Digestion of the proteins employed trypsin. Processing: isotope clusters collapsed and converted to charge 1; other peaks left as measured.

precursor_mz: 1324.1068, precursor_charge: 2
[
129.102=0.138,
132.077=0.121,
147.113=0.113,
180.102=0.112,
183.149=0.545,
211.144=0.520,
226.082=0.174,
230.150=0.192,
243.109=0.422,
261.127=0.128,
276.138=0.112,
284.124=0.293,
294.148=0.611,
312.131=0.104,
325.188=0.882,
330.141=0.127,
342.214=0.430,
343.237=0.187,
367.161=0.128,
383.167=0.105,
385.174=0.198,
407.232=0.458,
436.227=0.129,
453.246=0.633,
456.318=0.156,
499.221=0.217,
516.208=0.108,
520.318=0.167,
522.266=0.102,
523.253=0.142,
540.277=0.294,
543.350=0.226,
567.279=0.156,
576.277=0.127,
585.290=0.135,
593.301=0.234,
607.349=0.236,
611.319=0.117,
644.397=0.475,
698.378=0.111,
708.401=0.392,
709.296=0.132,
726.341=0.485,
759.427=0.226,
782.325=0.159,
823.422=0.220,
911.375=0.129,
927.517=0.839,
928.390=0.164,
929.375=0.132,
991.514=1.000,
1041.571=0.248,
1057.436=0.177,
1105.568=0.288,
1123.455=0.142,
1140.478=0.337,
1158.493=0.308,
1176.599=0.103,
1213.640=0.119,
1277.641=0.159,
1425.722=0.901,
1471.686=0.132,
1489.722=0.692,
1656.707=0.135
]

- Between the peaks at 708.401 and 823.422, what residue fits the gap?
  The step is 115.021; aspartate (D) has residue mass 115.027 and matches it.

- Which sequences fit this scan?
  PLNQSADSDETPDTANPADTSLLM(ox)K - confident, 99%

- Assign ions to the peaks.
  147.113 y_1, 294.148 y_2, 407.232 y_3, 520.318 y_4, 607.349 y_5, 708.401 y_6, 823.422 y_7, 991.514 y_9, 1176.599 y_11, 1277.641 y_12, 1489.722 y_14, 211.144 b_2, 325.188 b_3, 453.246 b_4, 540.277 b_5, 611.319 b_6, 726.341 b_7, 1057.436 b_10, 1158.493 b_11, 1656.707 b_16, 129.102 y_1-H2O, 230.150 y_2-CH4SO, 276.138 y_2-H2O, 343.237 y_3-CH4SO, 456.318 y_4-CH4SO, 543.350 y_5-CH4SO, 644.397 y_6-CH4SO, 759.427 y_7-CH4SO, 927.517 y_9-CH4SO, 1213.640 y_12-CH4SO, 1425.722 y_14-CH4SO, 522.266 b_5-H2O, 523.253 b_5-NH3, 593.301 b_6-H2O, 911.375 b_9-NH3, 1140.478 b_11-H2O, 183.149 a_2, 243.109 int NQ, 261.127 int LM(ox), 284.124 int PAD, 312.131 int NQS-H2O, 330.141 int NQS, 385.174 int PDTA, 585.290 int PADTSL